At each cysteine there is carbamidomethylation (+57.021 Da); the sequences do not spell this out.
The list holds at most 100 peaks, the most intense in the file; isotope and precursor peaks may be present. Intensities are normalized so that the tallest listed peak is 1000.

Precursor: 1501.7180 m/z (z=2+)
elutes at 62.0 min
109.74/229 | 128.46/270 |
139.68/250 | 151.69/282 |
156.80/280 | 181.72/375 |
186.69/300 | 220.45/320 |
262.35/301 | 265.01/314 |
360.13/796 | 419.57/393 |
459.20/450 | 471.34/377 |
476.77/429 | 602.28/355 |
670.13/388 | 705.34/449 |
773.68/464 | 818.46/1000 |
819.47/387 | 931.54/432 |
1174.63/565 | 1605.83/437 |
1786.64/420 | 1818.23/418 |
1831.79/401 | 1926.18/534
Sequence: MNNVFVYCEIEQTTVQEVSQELLTK - low, 60%; or other - low, 40%
Measured neutral mass: 3001.421 Da
Annotated peaks: 360.13 [b3+] | 459.20 [b4+] | 705.34 [b6+] | 818.46 [y7+] | 819.47 [y7+ isotope] | 1174.63 [y10+]

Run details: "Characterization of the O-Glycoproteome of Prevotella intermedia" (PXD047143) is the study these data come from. Species of origin: Prevotella intermedia ATCC 25611 = DSM 20706. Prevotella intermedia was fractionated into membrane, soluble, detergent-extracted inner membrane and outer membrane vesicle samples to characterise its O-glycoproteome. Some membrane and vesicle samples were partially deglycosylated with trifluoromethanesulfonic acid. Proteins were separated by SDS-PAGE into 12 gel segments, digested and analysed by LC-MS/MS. Sample conditions: strain: ATCC 25611. The peptides come from proteins digested with trypsin. Acquisition was done on Orbitrap Fusion Lumos.